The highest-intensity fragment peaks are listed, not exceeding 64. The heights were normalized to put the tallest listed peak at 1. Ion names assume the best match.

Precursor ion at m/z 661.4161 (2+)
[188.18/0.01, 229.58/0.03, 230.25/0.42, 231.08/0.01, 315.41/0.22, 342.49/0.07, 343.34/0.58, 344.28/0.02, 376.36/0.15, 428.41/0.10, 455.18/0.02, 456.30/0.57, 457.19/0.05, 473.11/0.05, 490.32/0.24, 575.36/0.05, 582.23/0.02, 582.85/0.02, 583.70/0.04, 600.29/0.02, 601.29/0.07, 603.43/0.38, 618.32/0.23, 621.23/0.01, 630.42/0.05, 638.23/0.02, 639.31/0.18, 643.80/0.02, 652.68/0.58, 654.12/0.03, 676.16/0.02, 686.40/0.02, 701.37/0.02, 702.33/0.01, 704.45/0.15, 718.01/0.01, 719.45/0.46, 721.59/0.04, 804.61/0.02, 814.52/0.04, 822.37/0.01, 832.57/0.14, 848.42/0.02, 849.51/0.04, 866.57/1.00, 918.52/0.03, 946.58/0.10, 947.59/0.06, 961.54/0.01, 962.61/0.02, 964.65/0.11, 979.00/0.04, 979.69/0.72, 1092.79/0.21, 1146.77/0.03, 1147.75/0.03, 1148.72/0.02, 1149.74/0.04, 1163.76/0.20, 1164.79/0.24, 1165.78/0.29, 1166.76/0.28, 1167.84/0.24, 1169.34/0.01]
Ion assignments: {"866.57": "y5", "979.69": "y6", "343.34": "b1", "652.68": "precursor-H2O++", "456.30": "b2", "719.45": "y4", "603.43": "b3", "490.32": "y2", "618.32": "y3", "315.41": "a1", "704.45": "b4", "376.36": "y1", "832.57": "b5", "428.41": "a2", "946.58": "b6", "601.29": "y3-NH3", "947.59": "b6 iso1", "457.19": "b2 iso1", "575.36": "a3", "849.51": "y5-NH3", "814.52": "b5-H2O", "918.52": "a6", "686.40": "b4-H2O", "848.42": "y5-H2O", "804.61": "a5", "962.61": "y6-NH3", "600.29": "y3-H2O"}
Best candidate: (+229.16)-LIFTQNK(+229.16)
Confidence: 99%
Molecular formula: C56[13C]8H106N12[15N]2O15
Mass error: +0.4 ppm
Matched intensity: 67%
Bonds covered: 6 of 6
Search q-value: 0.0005
Protein: Rubrerythrin family protein (PAPYR_10151, A0ABQ8U6J6)
Neutral mass: 1320.818 Da
Residues the ladder does not order: none

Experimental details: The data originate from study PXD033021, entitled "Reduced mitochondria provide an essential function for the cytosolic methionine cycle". The biological source of the sample is Paratrimastix pyriformis. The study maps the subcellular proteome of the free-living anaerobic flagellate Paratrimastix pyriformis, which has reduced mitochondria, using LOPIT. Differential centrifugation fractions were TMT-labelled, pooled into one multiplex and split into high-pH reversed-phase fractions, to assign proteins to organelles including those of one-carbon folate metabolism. Recorded for this sample: material: cells; tmt channels: differential centrifugation subcellular fractions (LOPIT). Digested with trypsin. Fragmentation by CID; spectra measured on Orbitrap Fusion. Fragment m/z values are accurate only to about 0.5.